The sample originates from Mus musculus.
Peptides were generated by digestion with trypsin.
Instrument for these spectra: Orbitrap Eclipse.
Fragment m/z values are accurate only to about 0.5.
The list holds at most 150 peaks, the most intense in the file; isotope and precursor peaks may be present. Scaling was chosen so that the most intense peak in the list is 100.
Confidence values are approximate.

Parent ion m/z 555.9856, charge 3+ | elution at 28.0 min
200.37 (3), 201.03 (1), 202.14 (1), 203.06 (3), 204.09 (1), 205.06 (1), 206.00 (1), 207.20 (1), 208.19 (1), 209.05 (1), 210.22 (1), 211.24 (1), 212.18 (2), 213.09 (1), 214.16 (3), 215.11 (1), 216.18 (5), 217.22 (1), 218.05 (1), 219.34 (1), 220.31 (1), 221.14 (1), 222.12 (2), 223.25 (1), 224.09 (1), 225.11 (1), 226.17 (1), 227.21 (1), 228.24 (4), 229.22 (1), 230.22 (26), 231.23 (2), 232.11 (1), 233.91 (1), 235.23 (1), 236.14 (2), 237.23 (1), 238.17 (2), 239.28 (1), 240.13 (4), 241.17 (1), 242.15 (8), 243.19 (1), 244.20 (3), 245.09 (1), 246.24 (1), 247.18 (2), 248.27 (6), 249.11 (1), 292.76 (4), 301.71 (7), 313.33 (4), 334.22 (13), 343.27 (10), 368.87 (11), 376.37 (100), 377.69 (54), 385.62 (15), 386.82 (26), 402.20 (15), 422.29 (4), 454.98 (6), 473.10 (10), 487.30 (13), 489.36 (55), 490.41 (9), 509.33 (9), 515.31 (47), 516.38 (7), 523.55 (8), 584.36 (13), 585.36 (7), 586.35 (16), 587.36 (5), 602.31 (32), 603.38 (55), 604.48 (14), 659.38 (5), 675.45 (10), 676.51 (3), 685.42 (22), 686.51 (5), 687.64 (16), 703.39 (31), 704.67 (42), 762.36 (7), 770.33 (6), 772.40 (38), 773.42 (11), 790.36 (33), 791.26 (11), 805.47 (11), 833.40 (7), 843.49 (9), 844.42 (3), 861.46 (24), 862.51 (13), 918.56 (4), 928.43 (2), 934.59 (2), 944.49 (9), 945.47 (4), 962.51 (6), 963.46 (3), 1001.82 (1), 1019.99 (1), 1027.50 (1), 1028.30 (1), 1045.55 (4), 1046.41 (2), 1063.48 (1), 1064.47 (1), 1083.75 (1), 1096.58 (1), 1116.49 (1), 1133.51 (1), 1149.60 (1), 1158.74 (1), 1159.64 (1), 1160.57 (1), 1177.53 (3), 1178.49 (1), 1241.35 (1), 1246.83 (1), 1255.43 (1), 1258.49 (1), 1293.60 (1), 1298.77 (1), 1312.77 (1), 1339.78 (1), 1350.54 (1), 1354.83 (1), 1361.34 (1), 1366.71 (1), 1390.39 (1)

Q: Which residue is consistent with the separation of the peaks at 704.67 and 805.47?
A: For a gap of 100.80, the match is threonine (T), with residue mass 101.05.

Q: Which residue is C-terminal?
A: The residue is lysine (K).

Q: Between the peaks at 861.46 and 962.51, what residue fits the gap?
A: Gap 101.05: threonine (T), residue mass 101.05.

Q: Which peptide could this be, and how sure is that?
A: (tmt)-DGLSTSATTNLK(tmt)
Confidence in the match: 99%

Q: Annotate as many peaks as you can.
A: [(376.37, "y1"), (386.82, "b6-H2O++"), (402.20, "b2"), (422.29, "b7-H2O++"), (487.30, "a3"), (489.36, "y2"), (490.41, "y2 13C"), (515.31, "b3"), (516.38, "b3 13C"), (584.36, "b4-H2O"), (586.35, "y3-NH3"), (587.36, "y3-NH3 13C"), (602.31, "b4"), (603.38, "y3"), (604.48, "y3 13C"), (675.45, "a5"), (685.42, "b5-H2O"), (703.39, "b5"), (704.67, "y4"), (772.40, "b6-H2O"), (773.42, "b6-H2O 13C"), (790.36, "b6"), (791.26, "b6 13C"), (805.47, "y5"), (843.49, "b7-H2O"), (844.42, "b7-H2O 13C"), (861.46, "b7"), (862.51, "b7 13C"), (944.49, "b8-H2O"), (945.47, "b8-H2O 13C"), (962.51, "b8"), (1045.55, "b9-H2O"), (1046.41, "b9-H2O 13C"), (1177.53, "b10"), (1178.49, "b10 13C")]